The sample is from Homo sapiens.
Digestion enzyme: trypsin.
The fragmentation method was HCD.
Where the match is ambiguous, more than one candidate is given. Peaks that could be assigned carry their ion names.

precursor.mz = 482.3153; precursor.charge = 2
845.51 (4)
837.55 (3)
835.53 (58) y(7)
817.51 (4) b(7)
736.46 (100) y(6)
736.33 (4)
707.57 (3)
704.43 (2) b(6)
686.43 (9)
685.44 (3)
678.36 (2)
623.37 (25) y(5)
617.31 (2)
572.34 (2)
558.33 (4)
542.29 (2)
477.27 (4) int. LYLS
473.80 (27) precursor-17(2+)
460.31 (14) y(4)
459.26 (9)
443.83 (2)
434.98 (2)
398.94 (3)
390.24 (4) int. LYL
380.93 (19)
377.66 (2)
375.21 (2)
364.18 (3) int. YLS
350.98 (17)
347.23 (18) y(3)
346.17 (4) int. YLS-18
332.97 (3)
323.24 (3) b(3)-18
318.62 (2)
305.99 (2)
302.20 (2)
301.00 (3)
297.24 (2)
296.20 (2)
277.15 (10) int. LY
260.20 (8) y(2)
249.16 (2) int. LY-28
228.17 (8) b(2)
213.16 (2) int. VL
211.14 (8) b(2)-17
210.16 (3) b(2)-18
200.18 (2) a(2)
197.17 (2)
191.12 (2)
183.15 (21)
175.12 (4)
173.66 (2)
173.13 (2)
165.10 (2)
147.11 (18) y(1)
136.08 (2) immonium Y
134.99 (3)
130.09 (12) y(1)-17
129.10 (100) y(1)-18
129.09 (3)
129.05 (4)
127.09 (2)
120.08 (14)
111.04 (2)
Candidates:
1. KVLYLSLK 99%
Modified residues: none
Theoretical neutral mass: 962.6165 Da
Intensity explained: 72%
Bonds covered: 7 of 7
Residues the ladder does not order: none